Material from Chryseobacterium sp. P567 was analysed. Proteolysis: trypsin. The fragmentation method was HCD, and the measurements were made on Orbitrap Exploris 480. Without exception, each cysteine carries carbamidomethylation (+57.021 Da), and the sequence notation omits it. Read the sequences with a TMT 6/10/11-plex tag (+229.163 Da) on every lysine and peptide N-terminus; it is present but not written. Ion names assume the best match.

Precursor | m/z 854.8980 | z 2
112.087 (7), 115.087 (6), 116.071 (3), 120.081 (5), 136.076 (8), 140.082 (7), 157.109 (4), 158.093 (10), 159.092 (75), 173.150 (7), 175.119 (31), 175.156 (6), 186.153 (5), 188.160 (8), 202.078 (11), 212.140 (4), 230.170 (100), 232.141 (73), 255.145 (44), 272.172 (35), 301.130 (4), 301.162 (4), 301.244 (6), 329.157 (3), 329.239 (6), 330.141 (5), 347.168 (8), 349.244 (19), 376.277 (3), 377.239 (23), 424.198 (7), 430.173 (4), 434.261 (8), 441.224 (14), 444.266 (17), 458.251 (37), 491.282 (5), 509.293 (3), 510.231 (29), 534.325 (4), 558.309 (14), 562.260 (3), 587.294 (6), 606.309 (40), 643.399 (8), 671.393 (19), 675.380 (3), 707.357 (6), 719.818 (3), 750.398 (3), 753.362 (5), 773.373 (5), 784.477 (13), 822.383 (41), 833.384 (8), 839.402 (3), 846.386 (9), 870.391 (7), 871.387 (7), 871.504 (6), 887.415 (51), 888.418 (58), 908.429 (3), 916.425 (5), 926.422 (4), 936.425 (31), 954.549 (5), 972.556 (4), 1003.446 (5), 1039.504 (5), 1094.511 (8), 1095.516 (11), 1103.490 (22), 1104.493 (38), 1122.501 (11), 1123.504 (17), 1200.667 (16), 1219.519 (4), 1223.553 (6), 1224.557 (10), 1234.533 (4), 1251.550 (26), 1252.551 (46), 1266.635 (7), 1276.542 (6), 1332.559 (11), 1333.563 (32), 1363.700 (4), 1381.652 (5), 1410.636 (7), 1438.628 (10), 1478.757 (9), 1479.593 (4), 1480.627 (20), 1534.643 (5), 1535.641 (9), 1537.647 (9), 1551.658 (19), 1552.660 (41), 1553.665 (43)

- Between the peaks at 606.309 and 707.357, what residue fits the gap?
  With a residue mass of 101.048, threonine (T) matches the gap of 101.048.

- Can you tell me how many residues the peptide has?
  A total of 12 residues.

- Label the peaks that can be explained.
  175.119: y1 +R
272.172: y2 +P
458.251: y3 +W
587.294: y4 +E
773.373: y5 +W
887.415: y6 +N
1103.490: y8 +TD
1332.559: y11 +GGD
377.239: b1 +F
434.261: b2 +G
491.282: b3 +G
606.309: b4 +D
707.357: b5 +T
822.383: b6 +D
936.425: b7 +N
1122.501: b8 +W
1251.550: b9 +E
157.109: y1-H2O
158.093: y1-NH3
255.145: y2-NH3
441.224: y3-NH3
870.391: y6-NH3
1104.493: b8-H2O
1234.533: b9-NH3
349.244: a1
908.429: a7
1094.511: a8
1223.553: a9
846.386: p-NH3(2+)
301.130: int(NW)
430.173: int(NWE)
112.087: R-NH3 immonium
120.081: F immonium
159.092: W immonium
230.170: cleaved tag
871.387: y6-NH3 isotope

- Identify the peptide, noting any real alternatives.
  #1 FGGDTDNWEWPR 99%

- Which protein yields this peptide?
  Dipeptidyl-peptidase (AOB46_08840, A0A0N0IWX9, Chryseobacterium indologenes), residues 205 to 216 (other genes whose proteins hold it: 5).

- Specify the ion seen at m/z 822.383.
  For m/z 822.383, the assignment is b6: the first 6 residues (FGGDTD), charge 1+.

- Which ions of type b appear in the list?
  b1, b2, b3, b4, b5, b6, b7, b8 and b9.